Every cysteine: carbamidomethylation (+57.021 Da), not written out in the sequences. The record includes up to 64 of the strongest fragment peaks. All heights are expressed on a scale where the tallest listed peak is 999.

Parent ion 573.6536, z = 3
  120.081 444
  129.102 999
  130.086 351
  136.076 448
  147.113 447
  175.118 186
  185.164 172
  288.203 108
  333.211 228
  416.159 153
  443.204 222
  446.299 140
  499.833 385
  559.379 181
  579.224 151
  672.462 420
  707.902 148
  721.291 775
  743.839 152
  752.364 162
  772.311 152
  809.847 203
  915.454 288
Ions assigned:
y1: 147.113
y3: 333.211
y4: 446.299
y5: 559.379
y6: 672.462
y9++: 499.833
b4: 443.204
b6: 721.291
y1-H2O: 129.102
y1-NH3: 130.086
imm Y: 136.076
Interpretation: AAYHYDPTKLIISVK [secure]
Modifications: none
Molecular formula: C81H127N19O22
Monoisotopic mass: 1717.9403 Da
Share of listed intensity explained: 66%
Bond coverage: 7 of 14
Protein's organism: Bacillus atrophaeus
Measured neutral mass: 1717.939 Da

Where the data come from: Species of origin: Bacillus atrophaeus ATCC 9372. Sample conditions: strain: ATCC 9372; material: spores; extract: SDS-PAGE single band, trypsin digest. The proteins had been digested by trypsin. Spectrometer: Q Exactive HF.